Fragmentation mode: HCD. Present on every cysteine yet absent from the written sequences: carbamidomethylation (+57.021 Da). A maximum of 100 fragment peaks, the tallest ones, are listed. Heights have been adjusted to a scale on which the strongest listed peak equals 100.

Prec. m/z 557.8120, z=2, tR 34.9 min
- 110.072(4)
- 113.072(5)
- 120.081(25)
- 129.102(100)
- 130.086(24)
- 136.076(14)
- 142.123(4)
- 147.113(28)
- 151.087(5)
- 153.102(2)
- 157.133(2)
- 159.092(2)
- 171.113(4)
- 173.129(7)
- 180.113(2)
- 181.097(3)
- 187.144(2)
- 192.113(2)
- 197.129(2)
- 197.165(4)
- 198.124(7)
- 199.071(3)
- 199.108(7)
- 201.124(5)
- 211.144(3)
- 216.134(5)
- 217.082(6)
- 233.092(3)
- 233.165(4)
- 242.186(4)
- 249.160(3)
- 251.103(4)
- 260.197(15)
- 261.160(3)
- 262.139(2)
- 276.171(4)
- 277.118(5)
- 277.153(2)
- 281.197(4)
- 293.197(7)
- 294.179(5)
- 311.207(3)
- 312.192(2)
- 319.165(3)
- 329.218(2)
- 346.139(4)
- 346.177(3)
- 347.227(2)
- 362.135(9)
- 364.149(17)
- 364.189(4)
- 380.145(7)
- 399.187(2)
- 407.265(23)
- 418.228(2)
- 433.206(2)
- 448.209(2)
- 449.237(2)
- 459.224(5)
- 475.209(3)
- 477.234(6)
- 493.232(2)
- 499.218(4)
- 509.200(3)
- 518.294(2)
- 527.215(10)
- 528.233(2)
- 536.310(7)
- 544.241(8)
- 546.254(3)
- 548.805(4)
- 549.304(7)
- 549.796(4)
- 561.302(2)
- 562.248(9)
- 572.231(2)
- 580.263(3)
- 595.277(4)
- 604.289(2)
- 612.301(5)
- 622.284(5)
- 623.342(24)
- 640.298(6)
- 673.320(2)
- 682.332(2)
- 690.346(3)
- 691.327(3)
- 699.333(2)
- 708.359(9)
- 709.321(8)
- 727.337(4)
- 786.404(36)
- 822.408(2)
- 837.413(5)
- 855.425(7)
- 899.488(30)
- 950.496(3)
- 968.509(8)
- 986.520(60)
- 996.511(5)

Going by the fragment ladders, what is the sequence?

The precursor ion at m/z 557.8120 carries charge 2+, so its neutral mass is 1113.609 Da.

y ions, from the C-terminus, starting at water plus a proton (19.018):
y1 147.113: +128.095 = K
y2 260.197: +113.084 = L/I
y3 407.265: +147.068 = F
y4 536.310: +129.045 = E
y5 623.342: +87.032 = S
y6 786.404: +163.062 = Y
y7 899.488: +113.084 = L/I
y8 986.520: +87.032 = S
MH+ exceeds the last y ion by 128.10, corresponding to K

b ions read from the N-terminal end; the starting point is a proton (1.007):
b2 216.134: +215.127 = a gap, perhaps K + S
b3 329.218: +113.084 = L/I
b? 708.359: +379.141 = a stretch of undetermined residues
b? 855.425: +147.066 = F
b? 968.509: +113.084 = L/I
MH+ - H2O - last b ion: 128.10 = K

The peptide comes out as KSIYSEFLK, calculated mass 1113.607 Da. Telling L from I takes more than these masses.

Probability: 0.99
Ion assignments: {"y1 +K": 147.113, "y2 +L": 260.197, "y3 +F": 407.265, "y4 +E": 536.310, "y5 +S": 623.342, "y6 +Y": 786.404, "y7 +I": 899.488, "y8 +S": 986.520, "b2 +KS": 216.134, "b3 +I": 329.218, "b6 +YSE": 708.359, "b7 +F": 855.425, "b8 +L": 968.509, "y1-18": 129.102, "y1-17": 130.086, "y2-18": 242.186, "y4-18": 518.294, "b2-18": 198.124, "b2-17": 199.108, "b3-18": 311.207, "b3-17": 312.192, "b5-18": 561.302, "b6-18": 690.346, "b6-17": 691.327, "b7-18": 837.413, "b8-18": 950.496, "parent-18^2": 548.805, "internal-SI-28": 173.129, "internal-SE-18": 199.071, "internal-SI": 201.124, "internal-SE": 217.082, "internal-YS-18": 233.092, "internal-FL-28": 233.165, "internal-IY-28": 249.160, "internal-YS": 251.103, "internal-FL": 261.160, "internal-EF": 277.118, "internal-IY": 277.153, "internal-SEF-18": 346.139, "internal-SIY-18": 346.177, "internal-YSE-18": 362.135, "internal-SEF": 364.149, "internal-SIY": 364.189, "internal-YSE": 380.145, "internal-SEFL": 477.234, "internal-IYSE": 493.232, "internal-YSEF": 527.215, "imm. F": 120.081, "imm. Y": 136.076}